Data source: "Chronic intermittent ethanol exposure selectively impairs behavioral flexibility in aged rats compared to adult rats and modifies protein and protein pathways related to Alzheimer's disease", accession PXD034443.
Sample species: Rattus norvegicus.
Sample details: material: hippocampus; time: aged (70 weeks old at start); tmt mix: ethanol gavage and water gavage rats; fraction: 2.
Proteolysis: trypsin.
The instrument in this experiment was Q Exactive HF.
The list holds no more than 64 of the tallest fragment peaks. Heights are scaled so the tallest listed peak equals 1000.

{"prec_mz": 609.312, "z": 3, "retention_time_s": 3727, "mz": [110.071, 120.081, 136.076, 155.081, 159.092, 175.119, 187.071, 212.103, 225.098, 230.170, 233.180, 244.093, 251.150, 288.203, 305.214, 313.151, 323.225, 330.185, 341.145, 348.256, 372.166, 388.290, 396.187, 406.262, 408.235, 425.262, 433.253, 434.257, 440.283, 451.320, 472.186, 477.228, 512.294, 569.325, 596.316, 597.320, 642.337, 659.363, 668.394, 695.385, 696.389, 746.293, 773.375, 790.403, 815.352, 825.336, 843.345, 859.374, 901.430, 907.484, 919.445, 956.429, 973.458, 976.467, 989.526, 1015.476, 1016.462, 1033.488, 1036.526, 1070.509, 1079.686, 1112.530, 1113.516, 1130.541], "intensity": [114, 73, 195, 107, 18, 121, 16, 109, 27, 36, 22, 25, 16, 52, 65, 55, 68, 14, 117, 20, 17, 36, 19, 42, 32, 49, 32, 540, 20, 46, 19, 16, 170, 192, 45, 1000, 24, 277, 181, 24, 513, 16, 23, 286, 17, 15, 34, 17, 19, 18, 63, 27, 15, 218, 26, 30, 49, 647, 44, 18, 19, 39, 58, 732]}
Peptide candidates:
- [+304.2071]-EYVPGGEMFSHLR 0.99
Formula: C76[13C]7H125N19[15N]2O23S
Bonds covered: 12 of 12
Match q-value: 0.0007
Measured neutral mass: 1824.914 Da
Order not fixed by the main ion series: none
Peak assignments:
- Imm-H, 110.071
- Imm-F, 120.081
- Imm-Y, 136.076
- internal-PG, 155.081
- y1, 175.119
- internal-GE, 187.071
- internal-PGG, 212.103
- internal-SH, 225.098
- internal-GGE, 244.093
- internal-HL, 251.150
- y2, 288.203
- whole tag, 305.214
- y5++, 330.185
- internal-PGGE, 341.145
- internal-FSH, 372.166
- a1, 406.262
- y3-NH3, 408.235
- y3, 425.262
- b1, 434.257
- internal-PGGEM, 472.186
- y4, 512.294
- a2, 569.325
- b2, 597.320
- y5-NH3, 642.337
- y5, 659.363
- a3, 668.394
- b3, 696.389
- y6-NH3, 773.375
- y6, 790.403
- y7-H2O, 901.430
- b6, 907.484
- y7, 919.445
- y8, 976.467
- y9-H2O, 1015.476
- y9-NH3, 1016.462
- y9, 1033.488
- b7, 1036.526
- y10-H2O, 1112.530
- y10-NH3, 1113.516
- y10, 1130.541